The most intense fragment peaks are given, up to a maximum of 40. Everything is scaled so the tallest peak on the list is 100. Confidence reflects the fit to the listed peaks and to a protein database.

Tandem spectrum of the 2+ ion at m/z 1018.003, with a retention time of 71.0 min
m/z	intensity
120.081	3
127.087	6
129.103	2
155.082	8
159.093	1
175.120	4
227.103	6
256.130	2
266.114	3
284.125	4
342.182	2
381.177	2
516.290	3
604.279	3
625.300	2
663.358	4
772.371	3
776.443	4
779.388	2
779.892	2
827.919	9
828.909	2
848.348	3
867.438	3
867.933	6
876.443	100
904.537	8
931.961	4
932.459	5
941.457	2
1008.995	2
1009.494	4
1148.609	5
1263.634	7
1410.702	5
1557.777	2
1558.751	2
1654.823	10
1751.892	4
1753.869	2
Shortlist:
1. GPEPPFFDEDKLFNQVR - high
Mods: none
Molecular formula: C94H135N23O28
Monoisotopic mass: 2033.9847 Da
Backbone bonds with an ion: 12 of 16
Protein: Neutral ceramidase (asah2, Q5W7F1)
Species: Danio rerio
Observed mass: 2033.991 Da
Explained peaks:
  120.081 Imm-F
  127.087 a2
  155.082 b2
  175.120 y1
  227.103 internal PE
  256.130 a3
  266.114 b3-H2O
  284.125 b3
  342.182 internal PPF
  381.177 b4
  516.290 y4
  604.279 internal PPFFD
  625.300 b6
  663.358 y5
  772.371 b7
  776.443 y6
  779.388 y12²⁺
  779.892 y12²⁺ 13C
  827.919 y13²⁺
  867.438 y14-H2O²⁺
  867.933 y14-NH3²⁺
  876.443 y14²⁺
  904.537 y7
  931.961 y15-H2O²⁺
  932.459 y15-NH3²⁺
  1008.995 p-H2O²⁺
  1009.494 p-NH3²⁺
  1148.609 y9
  1263.634 y10
  1410.702 y11
  1557.777 y12
  1654.823 y13
  1751.892 y14

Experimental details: Organism of origin: Danio rerio. Sample conditions: material: gastrointestinal tract. Protein digestion was performed with trypsin. Precursors were fragmented using HCD; instrument: Q Exactive HF.